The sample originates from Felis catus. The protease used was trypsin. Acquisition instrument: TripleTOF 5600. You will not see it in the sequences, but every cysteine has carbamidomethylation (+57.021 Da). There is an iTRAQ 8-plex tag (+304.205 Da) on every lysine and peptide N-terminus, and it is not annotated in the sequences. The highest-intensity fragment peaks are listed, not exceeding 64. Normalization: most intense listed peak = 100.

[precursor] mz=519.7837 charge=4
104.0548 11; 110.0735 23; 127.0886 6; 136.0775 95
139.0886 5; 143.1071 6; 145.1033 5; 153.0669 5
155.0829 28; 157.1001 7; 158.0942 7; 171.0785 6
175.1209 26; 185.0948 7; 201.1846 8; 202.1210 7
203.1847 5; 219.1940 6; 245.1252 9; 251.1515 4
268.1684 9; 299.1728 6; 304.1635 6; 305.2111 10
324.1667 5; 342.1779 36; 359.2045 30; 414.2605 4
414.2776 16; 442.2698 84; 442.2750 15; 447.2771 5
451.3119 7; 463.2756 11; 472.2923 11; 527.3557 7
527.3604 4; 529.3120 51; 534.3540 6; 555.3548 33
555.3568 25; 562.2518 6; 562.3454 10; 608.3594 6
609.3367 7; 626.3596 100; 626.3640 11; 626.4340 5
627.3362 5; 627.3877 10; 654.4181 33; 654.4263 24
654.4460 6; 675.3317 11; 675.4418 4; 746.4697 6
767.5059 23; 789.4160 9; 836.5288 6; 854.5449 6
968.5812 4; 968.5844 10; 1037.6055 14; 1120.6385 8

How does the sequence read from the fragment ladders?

The precursor appears at m/z 519.7837 with charge 4+; its neutral mass is 2075.106 Da.

y series | from C-terminus | start H2O + H+ (19.018):
y1 175.1209: +156.1031 = R
y3 359.2045: +184.0836 = tentatively P + S, order unknown
y4 472.2923: +113.0878 = L/I
y5 529.3120: +57.0197 = G
y6 626.3640: +97.0520 = P
y7 789.4160: +163.0520 = Y
Last y -> MH+ (whole peptide): 1286.70 = residues left unassigned

We read the b series from the N-terminus, starting from a proton (1.007):
b1 442.2698: +441.2625 = H with the terminal +304.21
b2 555.3548: +113.0850 = L/I
b3 654.4263: +99.0715 = V
b4 767.5059: +113.0796 = L/I
b5 854.5449: +87.0390 = S
b 968.5844: +114.0395 = a mass that would fit N, or G + G

b 968.5844 plus y 789.4160 differs from the neutral mass plus two protons by 319.12 = residues left unassigned

Partial sequence: HLVLS<gap 114.0395><gap 319.12>YPGL<gap 184.0836>R. L stands for leucine or isoleucine, which have the same mass.

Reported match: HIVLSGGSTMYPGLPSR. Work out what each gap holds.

GG weighs 114.043, for the gap of 114.0395.
STM weighs 319.120, for the gap of 319.12.
PS weighs 184.085, for the gap of 184.0836.
Total: 2075.114 Da calculated, 2075.106 Da from the precursor.

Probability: 99%
Ions assigned: 104.0548 = imm M; 110.0735 = imm H; 127.0886 = internal PG-CO; 136.0775 = imm Y; 155.0829 = internal PG; 158.0942 = y1-NH3; 175.1209 = y1; 245.1252 = y2-NH3; 268.1684 = internal PGL; 305.2111 = cleaved tag; 342.1779 = y3-NH3; 359.2045 = y3; 414.2776 = a1; 442.2698 = b1; 447.2771 = b6-H2O 2+; 472.2923 = y4; 527.3604 = a2; 529.3120 = y5; 555.3548 = b2; 608.3594 = y6-H2O; 609.3367 = y6-NH3; 626.3640 = y6; 626.4340 = a3; 654.4263 = b3; 767.5059 = b4; 789.4160 = y7; 836.5288 = b5-H2O; 854.5449 = b5; 968.5844 = b7; 1037.6055 = b8-H2O